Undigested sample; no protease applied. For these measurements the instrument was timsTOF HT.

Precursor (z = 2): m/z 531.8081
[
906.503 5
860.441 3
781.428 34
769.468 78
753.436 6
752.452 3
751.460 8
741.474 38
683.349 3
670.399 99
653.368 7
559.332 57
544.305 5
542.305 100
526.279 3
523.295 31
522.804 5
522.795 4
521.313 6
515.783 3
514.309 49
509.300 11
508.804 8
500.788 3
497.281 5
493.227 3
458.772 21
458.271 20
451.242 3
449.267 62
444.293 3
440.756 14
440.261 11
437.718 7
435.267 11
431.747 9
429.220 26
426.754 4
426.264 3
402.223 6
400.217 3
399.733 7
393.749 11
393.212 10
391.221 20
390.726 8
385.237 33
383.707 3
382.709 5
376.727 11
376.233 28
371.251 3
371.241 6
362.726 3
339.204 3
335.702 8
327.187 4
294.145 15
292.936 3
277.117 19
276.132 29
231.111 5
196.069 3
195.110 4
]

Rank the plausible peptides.
RGTNLKVQF (99%)

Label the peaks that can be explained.
276.132 [y2-H2O] | 277.117 [y2-NH3] | 294.145 [y2] | 327.187 [b6-NH3²⁺] | 335.702 [b6²⁺] | 376.233 [b7-H2O²⁺] | 376.727 [b7-NH3²⁺] | 385.237 [b7²⁺] | 393.212 [y3] | 429.220 [b4] | 440.261 [b8-H2O²⁺] | 440.756 [b8-NH3²⁺] | 449.267 [b8²⁺] | 514.309 [a5] | 521.313 [y4] | 522.804 [precursor-H2O²⁺] | 523.295 [precursor-NH3²⁺] | 542.305 [b5] | 653.368 [b6-NH3] | 670.399 [b6] | 741.474 [a7] | 751.460 [b7-H2O] | 769.468 [b7] | 906.503 [y8]

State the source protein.
Phospholipase A1 member A (Pla1a, Q8VI78), residues 45 to 53.